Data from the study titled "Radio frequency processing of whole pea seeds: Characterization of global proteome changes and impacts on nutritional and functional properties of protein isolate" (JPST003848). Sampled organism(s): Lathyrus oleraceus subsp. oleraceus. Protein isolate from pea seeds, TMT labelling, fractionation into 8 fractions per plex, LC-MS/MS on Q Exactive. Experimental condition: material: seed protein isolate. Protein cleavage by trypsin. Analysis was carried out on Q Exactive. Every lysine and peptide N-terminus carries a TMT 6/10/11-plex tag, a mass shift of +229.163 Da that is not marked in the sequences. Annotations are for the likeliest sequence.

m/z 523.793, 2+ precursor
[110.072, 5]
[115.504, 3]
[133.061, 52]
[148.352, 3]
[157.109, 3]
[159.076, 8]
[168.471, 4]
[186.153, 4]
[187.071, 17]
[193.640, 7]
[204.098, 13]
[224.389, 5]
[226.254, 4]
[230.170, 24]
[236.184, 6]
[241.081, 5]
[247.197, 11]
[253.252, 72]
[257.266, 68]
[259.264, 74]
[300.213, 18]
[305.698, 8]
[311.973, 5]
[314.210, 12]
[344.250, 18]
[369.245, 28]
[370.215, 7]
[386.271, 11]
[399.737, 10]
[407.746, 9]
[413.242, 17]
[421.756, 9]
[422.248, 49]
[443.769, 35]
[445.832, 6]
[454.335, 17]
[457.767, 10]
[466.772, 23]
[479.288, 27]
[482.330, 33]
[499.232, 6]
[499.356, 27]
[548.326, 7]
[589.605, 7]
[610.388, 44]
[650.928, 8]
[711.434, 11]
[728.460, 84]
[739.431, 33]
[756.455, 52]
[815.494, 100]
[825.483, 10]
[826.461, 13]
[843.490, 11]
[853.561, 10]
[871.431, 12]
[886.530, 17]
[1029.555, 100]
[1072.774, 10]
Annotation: a5 = 815.494 | a4 = 728.460 | b4 = 756.455 | y1 = 133.061 | b5(2+) = 422.248 | b3-NH3 = 610.388 | b2-NH3 = 482.330 | b4-NH3 = 739.431 | b2 = 499.356 | cleaved tag = 230.170 | b5-H2O(2+) = 413.242 | y2-NH3 = 187.071 | b5-NH3 = 826.461 | y2 = 204.098 | b5 = 843.490 | b1 = 386.271 | b6(2+) = 457.767 | b5-H2O = 825.483 | b4-NH3(2+) = 370.215
Possible peptides:
- RLQESAN: 98%
Modifications: only the fixed ones
Calculated monoisotopic mass: 1045.5719 Da
Bond coverage: 5 of 6
Stretches of unproven order: Q3-E4